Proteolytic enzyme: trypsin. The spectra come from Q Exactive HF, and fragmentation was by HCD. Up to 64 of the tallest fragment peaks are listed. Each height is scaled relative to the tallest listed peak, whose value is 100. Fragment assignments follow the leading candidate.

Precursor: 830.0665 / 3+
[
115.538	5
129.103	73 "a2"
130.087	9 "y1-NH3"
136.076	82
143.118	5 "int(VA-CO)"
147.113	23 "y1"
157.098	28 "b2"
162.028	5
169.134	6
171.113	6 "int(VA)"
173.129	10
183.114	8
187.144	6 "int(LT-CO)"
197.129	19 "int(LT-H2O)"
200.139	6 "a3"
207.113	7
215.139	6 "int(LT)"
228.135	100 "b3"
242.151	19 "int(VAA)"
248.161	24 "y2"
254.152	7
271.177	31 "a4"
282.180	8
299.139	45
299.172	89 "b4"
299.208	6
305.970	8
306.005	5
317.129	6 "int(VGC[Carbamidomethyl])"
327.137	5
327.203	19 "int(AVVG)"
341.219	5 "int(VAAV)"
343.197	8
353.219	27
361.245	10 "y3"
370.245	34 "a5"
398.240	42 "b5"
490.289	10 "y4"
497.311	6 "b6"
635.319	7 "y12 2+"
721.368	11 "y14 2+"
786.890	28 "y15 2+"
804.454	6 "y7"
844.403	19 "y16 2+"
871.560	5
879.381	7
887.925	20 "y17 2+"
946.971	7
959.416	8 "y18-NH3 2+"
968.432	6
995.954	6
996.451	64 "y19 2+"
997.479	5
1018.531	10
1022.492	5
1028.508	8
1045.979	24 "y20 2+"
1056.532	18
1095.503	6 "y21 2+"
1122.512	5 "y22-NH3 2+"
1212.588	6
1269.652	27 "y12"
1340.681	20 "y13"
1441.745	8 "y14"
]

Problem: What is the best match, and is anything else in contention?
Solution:
#1 GVAAVVGC[Carbamidomethyl]SN[Deamidated]MTAGGHDVNTVELTK (confidence 0.99)

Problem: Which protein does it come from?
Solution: Carbon monoxide dehydrogenase (cooS, Q18CR1), residues 439 to 463.

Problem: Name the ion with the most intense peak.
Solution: It is b3 at m/z 228.135: the first 3 residues (GVA), charge 1+.